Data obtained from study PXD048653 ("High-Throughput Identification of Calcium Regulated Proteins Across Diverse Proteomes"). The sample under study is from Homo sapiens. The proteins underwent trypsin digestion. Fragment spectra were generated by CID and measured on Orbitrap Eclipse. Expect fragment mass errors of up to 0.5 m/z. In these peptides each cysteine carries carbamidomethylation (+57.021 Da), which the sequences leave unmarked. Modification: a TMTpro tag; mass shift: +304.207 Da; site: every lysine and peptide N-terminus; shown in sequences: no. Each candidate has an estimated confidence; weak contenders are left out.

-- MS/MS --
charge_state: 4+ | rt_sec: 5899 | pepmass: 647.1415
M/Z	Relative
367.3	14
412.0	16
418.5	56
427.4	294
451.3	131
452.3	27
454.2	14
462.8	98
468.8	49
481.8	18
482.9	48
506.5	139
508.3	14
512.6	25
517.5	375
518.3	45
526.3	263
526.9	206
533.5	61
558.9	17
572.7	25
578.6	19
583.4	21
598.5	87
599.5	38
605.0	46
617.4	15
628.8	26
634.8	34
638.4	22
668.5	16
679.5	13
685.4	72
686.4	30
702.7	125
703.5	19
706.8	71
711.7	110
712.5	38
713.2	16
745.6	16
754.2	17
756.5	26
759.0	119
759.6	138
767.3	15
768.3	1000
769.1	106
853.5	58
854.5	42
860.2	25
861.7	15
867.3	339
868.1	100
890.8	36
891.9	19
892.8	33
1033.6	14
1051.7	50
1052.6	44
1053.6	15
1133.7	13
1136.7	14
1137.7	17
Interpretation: KQSLPATSIPTPASFK (99%)
Modifications: only the fixed ones | Chemical formula: C100[13C]21H200N22[15N]6O32 | Matched intensity: 56% | Bond coverage: 8 of 15 | Protein match: E3 SUMO-protein ligase RanBP2 (RANBP2, P49792) | Position in protein: 1507-1522 | Precursor neutral mass: 2584.537 Da | Order taken from the database: K1-L4, P5-S8, P10-T11
Marked peaks: 427.4 is y5++, 451.3 is y1, 452.3 is y1 isotope, 526.3 is y7++, 533.5 is b4++, 598.5 is y2, 599.5 is y2 isotope, 685.4 is y3, 686.4 is y3 isotope, 702.7 is b8-H2O++, 711.7 is b8++, 756.5 is y4, 759.0 is b9-H2O++, 768.3 is b9++, 853.5 is y5, 867.3 is b11++, 1051.7 is y7